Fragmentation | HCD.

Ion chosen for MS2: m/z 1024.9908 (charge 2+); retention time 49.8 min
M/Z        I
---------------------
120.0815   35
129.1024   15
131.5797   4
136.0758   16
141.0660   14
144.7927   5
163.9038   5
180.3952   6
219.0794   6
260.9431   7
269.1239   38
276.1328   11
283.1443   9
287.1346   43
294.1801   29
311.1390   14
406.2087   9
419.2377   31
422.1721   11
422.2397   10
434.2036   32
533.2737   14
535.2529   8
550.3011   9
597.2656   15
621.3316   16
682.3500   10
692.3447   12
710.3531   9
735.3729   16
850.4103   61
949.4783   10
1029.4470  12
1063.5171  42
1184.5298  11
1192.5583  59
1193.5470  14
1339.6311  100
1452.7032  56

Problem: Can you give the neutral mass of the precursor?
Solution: Take the m/z, subtract 1.00728, multiply what remains by 2, and you get 2047.967 Da.

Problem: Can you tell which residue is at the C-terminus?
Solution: Lysine (K).

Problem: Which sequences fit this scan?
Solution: GTQFYLFENVDNAQQFK (0.99)

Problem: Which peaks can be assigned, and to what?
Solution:
| m/z | ion |
|---|---|
| 120.0815 | immonium F |
| 129.1024 | y1-H2O |
| 136.0758 | immonium Y |
| 141.0660 | b2-H2O |
| 269.1239 | b3-H2O |
| 276.1328 | QF internal |
| 283.1443 | FY-CO internal |
| 287.1346 | b3 |
| 294.1801 | y2 |
| 311.1390 | FY internal |
| 406.2087 | a4 |
| 422.2397 | y3 |
| 434.2036 | b4 |
| 533.2737 | y4-NH3 |
| 550.3011 | y4 |
| 597.2656 | b5 |
| 621.3316 | y5 |
| 692.3447 | b6-H2O |
| 710.3531 | b6 |
| 735.3729 | y6 |
| 850.4103 | y7 |
| 949.4783 | y8 |
| 1063.5171 | y9 |
| 1192.5583 | y10 |
| 1339.6311 | y11 |
| 1452.7032 | y12 |

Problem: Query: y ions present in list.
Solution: y2, y3, y4, y5, y6, y7, y8, y9, y10, y11 and y12.

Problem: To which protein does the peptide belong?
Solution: Heme oxygenase 2 (HMOX2, P30519), residues 183 to 199.

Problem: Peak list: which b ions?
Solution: b3, b4, b5 and b6.